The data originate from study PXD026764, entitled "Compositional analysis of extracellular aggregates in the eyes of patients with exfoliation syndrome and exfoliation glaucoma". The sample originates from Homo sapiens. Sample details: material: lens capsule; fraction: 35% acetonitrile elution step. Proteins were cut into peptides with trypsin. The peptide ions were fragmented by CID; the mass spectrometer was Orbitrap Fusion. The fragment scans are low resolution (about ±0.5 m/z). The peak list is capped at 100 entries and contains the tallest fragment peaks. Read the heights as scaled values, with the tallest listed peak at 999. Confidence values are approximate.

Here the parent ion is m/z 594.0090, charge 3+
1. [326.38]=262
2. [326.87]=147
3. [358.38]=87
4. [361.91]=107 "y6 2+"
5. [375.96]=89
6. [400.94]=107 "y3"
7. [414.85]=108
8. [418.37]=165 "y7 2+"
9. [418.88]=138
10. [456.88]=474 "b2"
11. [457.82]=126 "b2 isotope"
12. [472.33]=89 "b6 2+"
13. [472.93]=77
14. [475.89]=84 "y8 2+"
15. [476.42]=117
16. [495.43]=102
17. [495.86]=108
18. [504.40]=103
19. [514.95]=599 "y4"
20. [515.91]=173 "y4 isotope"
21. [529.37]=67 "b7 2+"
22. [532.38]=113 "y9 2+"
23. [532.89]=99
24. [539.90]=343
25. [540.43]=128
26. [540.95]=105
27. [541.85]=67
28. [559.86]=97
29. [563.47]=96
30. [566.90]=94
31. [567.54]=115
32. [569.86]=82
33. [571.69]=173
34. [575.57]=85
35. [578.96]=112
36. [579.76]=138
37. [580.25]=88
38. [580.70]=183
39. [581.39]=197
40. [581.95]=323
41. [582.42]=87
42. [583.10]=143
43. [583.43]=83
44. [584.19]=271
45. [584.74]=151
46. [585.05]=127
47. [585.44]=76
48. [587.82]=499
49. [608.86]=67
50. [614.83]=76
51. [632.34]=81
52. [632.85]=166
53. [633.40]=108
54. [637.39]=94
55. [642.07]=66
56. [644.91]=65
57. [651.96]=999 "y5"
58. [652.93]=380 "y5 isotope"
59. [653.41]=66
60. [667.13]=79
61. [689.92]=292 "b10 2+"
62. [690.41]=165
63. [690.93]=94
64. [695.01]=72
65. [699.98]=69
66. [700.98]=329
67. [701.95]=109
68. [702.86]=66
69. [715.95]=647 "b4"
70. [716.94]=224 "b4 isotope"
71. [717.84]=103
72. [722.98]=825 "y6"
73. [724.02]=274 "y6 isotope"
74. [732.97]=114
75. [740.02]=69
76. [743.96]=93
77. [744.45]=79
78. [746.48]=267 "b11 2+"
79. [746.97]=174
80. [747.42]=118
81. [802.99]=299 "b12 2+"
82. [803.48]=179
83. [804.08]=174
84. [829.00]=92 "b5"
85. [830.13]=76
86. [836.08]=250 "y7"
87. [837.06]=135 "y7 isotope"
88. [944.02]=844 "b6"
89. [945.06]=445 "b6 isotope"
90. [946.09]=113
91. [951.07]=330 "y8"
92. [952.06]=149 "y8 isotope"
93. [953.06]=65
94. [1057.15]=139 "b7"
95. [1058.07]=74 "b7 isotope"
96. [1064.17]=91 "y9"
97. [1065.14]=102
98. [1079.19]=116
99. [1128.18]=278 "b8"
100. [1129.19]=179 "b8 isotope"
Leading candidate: (tmt)-NLMQLN(deam)LAHNILR
Conf.: strong, 90%
Competing matches: (tmt)-N(deam)LMQLNLAHNILR (very weak, 5%)
PTMs: a TMT 6/10/11-plex tag on the N-terminus and deamidation on N6
From protein: Prolargin (PRELP, P51888)
Protein positions: 222-234
Protein's organism: Homo sapiens
Observed mass: 1779.005 Da